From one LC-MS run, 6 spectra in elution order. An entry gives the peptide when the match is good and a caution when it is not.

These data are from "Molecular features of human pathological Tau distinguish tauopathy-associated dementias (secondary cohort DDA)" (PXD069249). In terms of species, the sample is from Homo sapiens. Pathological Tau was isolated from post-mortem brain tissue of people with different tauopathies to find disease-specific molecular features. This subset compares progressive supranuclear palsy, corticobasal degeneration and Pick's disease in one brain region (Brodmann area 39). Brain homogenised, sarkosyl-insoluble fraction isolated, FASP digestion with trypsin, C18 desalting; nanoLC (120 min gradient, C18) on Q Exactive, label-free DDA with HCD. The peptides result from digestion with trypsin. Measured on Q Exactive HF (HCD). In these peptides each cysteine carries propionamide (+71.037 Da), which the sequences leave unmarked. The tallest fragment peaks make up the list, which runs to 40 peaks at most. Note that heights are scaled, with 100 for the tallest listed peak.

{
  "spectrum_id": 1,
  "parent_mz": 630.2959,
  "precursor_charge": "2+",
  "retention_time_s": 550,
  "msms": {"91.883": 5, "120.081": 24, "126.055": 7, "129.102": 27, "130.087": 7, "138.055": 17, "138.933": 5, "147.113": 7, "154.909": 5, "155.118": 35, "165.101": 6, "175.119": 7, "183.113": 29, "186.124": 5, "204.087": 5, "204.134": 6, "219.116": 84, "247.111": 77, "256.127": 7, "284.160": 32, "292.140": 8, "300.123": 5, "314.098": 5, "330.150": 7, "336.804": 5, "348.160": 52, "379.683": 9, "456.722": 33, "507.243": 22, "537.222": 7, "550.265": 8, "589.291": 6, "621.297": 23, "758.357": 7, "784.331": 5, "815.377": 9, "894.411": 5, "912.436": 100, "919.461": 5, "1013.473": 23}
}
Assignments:
m/z 147.11: y1
m/z 550.27: y4
m/z 621.30: y5
m/z 758.36: y6
m/z 379.68: y6++
m/z 815.38: y7
m/z 912.44: y8
m/z 456.72: y8++
m/z 1013.47: y9
m/z 507.24: y9++
m/z 247.11: b2
m/z 348.16: b3
m/z 129.10: y1-H2O
m/z 130.09: y1-NH3
m/z 894.41: y8-H2O
m/z 183.11: b2-CH4SO
m/z 284.16: b3-CH4SO
m/z 330.15: b3-H2O
m/z 219.12: a2
m/z 256.13: int. TPG
m/z 292.14: int. PGH
m/z 537.22: int. PGHAC
Candidates, best first:
1. M[Oxidation]VTPGHACTQK: 99%
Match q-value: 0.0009; Residues the ladder does not order: M1-V2, C8-Q10

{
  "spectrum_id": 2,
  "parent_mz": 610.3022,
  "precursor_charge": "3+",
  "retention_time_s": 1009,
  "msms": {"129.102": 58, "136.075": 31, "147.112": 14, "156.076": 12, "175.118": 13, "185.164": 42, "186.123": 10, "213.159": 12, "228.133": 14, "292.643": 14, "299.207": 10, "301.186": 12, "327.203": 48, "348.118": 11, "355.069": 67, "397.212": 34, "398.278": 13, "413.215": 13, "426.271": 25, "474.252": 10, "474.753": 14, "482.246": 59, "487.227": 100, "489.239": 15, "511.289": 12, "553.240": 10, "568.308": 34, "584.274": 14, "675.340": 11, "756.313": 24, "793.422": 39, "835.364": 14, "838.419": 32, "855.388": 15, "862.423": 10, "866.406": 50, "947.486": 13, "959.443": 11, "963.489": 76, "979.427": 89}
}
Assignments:
m/z 147.11: y1
m/z 301.19: y3
m/z 511.29: y5
m/z 568.31: y6
m/z 793.42: y8
m/z 397.21: y8++
m/z 963.49: y10
m/z 482.25: y10++
m/z 487.23: b5
m/z 584.27: b6
m/z 292.64: b6++
m/z 866.41: b9
m/z 129.10: y1-H2O
m/z 838.42: a9
Candidates, best first:
1. RGESGPPGQP[Oxidation]GPQGPP[Oxidation]GPK: 35%

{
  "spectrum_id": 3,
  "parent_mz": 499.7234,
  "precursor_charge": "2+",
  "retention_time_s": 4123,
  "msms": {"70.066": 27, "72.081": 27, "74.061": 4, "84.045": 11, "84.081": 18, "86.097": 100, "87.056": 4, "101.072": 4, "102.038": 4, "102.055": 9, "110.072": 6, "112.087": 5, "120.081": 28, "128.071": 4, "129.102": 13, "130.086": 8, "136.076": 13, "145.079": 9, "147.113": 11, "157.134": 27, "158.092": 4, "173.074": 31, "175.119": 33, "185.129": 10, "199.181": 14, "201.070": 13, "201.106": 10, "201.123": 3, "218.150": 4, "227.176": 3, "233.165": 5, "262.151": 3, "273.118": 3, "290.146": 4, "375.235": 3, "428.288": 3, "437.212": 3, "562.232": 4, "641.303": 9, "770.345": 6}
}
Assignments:
m/z 175.12: y1
m/z 290.15: y2
m/z 437.21: y3
m/z 641.30: y5
m/z 562.23: b5
m/z 158.09: y1-NH3
m/z 273.12: y2-NH3
m/z 72.08: V immonium
m/z 112.09: R-NH3 immonium
m/z 120.08: F immonium
Candidates, best first:
1. M[Oxidation]VE[Dehydrated]GFFDR: 40%

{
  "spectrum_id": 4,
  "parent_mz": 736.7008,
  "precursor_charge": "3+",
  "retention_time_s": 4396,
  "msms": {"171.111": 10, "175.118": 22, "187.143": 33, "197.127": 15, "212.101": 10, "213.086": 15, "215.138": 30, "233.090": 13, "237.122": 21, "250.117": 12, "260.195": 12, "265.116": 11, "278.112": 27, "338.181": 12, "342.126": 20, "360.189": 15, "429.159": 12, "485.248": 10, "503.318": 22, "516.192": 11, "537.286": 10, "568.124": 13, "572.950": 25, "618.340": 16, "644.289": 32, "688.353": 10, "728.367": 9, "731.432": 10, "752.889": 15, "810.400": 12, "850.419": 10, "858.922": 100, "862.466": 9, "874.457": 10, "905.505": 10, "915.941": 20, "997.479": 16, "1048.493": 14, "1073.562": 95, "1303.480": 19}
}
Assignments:
m/z 260.20: y2
m/z 503.32: y5
m/z 618.34: y6
m/z 731.43: y7
m/z 862.47: y8
m/z 1073.56: y10
m/z 537.29: y10++
m/z 688.35: y13++
m/z 752.89: y14++
m/z 810.40: y15++
m/z 858.92: y16++
m/z 915.94: y17++
m/z 997.48: y18++
m/z 215.14: b2
m/z 850.42: y16-NH3++
m/z 197.13: b2-H2O
m/z 360.19: b3-H2O
m/z 187.14: a2
m/z 212.10: int. NP
m/z 213.09: int. PD
m/z 237.12: int. TY-CO
m/z 250.12: int. YN-CO
m/z 265.12: int. TY
m/z 278.11: int. YN
m/z 342.13: int. PDE
m/z 429.16: int. PDES
m/z 516.19: int. PDESS
m/z 644.29: int. PDESSK
Candidates, best first:
1. LTYNPDESSKPNMIDAATLK: 99%
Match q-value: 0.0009; Residues the ladder does not order: L1-T2, S8-K10, P11-N12, A16-T18, L19-K20

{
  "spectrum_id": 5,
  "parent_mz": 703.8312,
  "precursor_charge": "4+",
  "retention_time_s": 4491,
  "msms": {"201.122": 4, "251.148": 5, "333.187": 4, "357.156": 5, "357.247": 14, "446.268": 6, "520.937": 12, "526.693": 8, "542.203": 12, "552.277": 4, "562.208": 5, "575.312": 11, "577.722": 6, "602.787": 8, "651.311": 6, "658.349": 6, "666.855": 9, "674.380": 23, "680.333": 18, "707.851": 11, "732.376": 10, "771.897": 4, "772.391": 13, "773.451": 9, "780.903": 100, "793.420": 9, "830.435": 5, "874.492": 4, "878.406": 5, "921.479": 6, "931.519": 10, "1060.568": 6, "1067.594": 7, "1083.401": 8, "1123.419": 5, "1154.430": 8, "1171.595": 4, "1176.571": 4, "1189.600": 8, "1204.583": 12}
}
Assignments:
m/z 357.25: y3
m/z 1067.59: y9
m/z 666.86: y11++
m/z 732.38: y12++
m/z 780.90: y13++
m/z 520.94: y13+++
m/z 830.44: y14++
m/z 201.12: b2
m/z 658.35: y11-NH3++
m/z 771.90: y13-H2O++
m/z 772.39: y13-NH3++
m/z 357.16: int. PMQ
Candidates, best first:
1. SLLSNVEGDNAVPMQHNNRPTQPLK and an iron(III) ion in place of three protons (+52.911 Da), position not fixed by the fragments: 40%

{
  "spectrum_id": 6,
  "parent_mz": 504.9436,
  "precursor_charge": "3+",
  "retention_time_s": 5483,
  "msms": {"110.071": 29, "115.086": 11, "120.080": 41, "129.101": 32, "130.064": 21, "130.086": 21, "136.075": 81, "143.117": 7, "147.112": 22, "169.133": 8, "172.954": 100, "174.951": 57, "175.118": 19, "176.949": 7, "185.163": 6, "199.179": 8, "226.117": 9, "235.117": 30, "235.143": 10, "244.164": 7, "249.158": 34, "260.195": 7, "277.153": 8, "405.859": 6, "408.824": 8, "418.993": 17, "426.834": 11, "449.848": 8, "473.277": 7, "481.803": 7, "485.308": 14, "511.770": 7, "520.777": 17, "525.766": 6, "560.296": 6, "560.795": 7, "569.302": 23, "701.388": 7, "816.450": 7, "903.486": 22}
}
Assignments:
m/z 147.11: y1
m/z 260.20: y2
m/z 485.31: y4
m/z 816.45: y6
m/z 903.49: y7
m/z 520.78: y8++
m/z 569.30: y9++
m/z 277.15: b2
m/z 473.28: b4
m/z 129.10: y1-H2O
m/z 130.09: y1-NH3
m/z 511.77: y8-H2O++
m/z 560.30: y9-H2O++
m/z 560.80: y9-NH3++
m/z 249.16: a2
m/z 226.12: int. PQ
m/z 235.12: int. PH
m/z 110.07: H immonium
m/z 136.08: Y immonium
Candidates, best first:
1. LYVPHSLW[Dioxidation]PQIK: 85%
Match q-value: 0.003; Residues the ladder does not order: L1-Y2, L7-W8, P9-Q10